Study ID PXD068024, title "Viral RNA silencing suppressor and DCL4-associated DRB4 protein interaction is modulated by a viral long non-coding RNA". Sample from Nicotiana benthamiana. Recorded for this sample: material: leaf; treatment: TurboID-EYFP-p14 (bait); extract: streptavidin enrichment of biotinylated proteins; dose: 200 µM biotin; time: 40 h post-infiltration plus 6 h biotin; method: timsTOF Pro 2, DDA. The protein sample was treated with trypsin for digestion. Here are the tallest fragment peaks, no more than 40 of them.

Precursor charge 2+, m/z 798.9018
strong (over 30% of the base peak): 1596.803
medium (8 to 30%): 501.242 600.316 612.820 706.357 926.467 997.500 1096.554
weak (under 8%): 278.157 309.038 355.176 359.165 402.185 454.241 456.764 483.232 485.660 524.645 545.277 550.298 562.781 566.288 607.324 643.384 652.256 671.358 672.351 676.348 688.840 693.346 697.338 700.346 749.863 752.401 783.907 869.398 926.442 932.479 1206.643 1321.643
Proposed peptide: VSWQVAKPFYDEK (high, 99%)
Modifications: none
Theoretical neutral mass: 1595.7984 Da
Precursor mass error: -5.8 ppm
Explained intensity: 64%
Bond coverage: 6 of 12
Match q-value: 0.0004
Neutral mass: 1595.789 Da
Stretches of unproven order: V1-W3, K7-Y10, E12-K13
What each peak is:
- 926.467: y7
- 997.500: y8
- 1096.554: y9
- 612.820: y10(2+)
- 501.242: b4
- 600.316: b5
- 671.358: b6
- 1206.643: b10
- 1321.643: b11
- 697.338: y11-NH3(2+)
- 355.176: b3-H2O
- 483.232: b4-H2O
- 1596.803: p